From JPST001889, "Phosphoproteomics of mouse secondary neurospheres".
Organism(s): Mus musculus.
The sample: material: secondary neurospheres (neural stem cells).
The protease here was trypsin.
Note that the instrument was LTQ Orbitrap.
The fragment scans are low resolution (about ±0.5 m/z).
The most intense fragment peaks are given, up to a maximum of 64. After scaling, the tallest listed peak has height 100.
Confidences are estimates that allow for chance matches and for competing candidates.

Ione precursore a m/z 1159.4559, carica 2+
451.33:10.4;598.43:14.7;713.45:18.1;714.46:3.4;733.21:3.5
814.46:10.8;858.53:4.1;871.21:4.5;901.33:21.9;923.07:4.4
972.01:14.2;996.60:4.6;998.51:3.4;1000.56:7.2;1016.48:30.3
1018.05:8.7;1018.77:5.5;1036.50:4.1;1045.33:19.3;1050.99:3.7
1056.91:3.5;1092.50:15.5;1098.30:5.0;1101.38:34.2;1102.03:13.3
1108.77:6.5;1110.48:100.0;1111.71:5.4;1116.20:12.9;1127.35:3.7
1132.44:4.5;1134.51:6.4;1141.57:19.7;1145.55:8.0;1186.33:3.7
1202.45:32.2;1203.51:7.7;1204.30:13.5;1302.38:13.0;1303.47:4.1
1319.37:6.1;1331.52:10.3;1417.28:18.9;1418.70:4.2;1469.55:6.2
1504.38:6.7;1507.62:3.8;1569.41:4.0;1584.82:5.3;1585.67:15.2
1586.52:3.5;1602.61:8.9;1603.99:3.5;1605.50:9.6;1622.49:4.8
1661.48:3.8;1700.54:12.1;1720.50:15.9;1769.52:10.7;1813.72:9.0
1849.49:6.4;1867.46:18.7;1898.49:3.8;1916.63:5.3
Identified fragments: y3 = 451.33, y4 = 598.43, y5 = 713.45, y5 isotope = 714.46, b6 = 733.21, y6 = 814.46, y15-H3PO4(2+) = 858.53, y7 = 901.33, y16-H3PO4(2+) = 923.07, y16(2+) = 972.01, y17-H3PO4(2+) = 996.60, y8-H2O = 998.51, y8 = 1016.48, y17-H2O(2+) = 1036.50, y17(2+) = 1045.33, b9-H2O = 1098.30, y18(2+) = 1102.03, precursor-H3PO4(2+) = 1110.48, b9 = 1116.20, y9-H2O = 1127.35, y9 = 1145.55, y10 = 1202.45, y10 isotope = 1203.51, b11-H3PO4 = 1204.30, b11 = 1302.38, b11 isotope = 1303.47, b12-H3PO4 = 1319.37, y11 = 1331.52, b12 = 1417.28, y12 = 1418.70, b13 = 1504.38, b14-H3PO4 = 1507.62, y13 = 1585.67, y13 isotope = 1586.52, y14-H3PO4 = 1602.61, b14 = 1605.50, b15-H3PO4 = 1622.49, y14 = 1700.54, b15 = 1720.50, b16-H3PO4 = 1769.52, y15 = 1813.72, b16-H2O = 1849.49, b16 = 1867.46, b17-H3PO4 = 1916.63
Interpretation: DLFELDS(+79.97)SEGEDSTDFFER, 0.85; DLFELDSS(+79.97)EGEDSTDFFER, 0.10
Too few site-determining ions to place the modification firmly.
Modified residues: phosphorylation on S7; Calculated mass: 2316.8947 Da; Intensity explained: 78%; Bond coverage: 16 of 18; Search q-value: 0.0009; Protein match: Nucleolar complex protein 2 homolog (Noc2l, Q9WV70); Protein positions: 667-685; Neutral mass: 2316.897 Da; Residues whose order the peaks leave open: F17-R19